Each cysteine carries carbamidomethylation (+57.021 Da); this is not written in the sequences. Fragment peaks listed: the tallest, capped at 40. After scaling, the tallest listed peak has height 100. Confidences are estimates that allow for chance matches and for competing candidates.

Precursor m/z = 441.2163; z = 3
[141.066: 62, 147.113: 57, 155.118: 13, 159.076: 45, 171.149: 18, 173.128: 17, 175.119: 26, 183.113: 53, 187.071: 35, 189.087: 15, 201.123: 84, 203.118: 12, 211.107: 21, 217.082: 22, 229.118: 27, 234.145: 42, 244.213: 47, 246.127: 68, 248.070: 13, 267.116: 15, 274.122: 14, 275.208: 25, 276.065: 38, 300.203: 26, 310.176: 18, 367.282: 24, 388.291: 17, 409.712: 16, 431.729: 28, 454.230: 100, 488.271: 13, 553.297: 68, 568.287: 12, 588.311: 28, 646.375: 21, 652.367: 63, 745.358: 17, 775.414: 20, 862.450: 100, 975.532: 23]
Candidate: ADCLSEEELKK
How sure: high
Chemical formula: C54H92N14O22S; Calculated monoisotopic mass: 1320.6231 Da; Bond coverage: 8 of 10; Source protein: Ras-related protein Rab (EHI_177520, A0A8U0WPU0); Protein positions: 127-137; Taxon: Entamoeba histolytica; Measured neutral mass: 1320.627 Da
Interpreted peaks:
147.113  y1
275.208  y2
388.291  y3
646.375  y5
775.414  y6
862.450  y7
431.729  y7^2
975.532  y8
488.271  y8^2
568.287  y9^2
187.071  b2
159.076  a2

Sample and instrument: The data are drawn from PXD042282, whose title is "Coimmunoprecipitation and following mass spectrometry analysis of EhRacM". The material is from Entamoeba histolytica HM-1:IMSS. Conditions of this sample: strain: HM-1:IMSS; material: trophozoites; genotype: empty vector (pEhEx-HA mock); treatment: DSP crosslinking; medium: BIS medium; extract: anti-HA co-immunoprecipitation eluate. Enzyme used for proteolysis: trypsin. What were the spectra measured on? Orbitrap Fusion Lumos.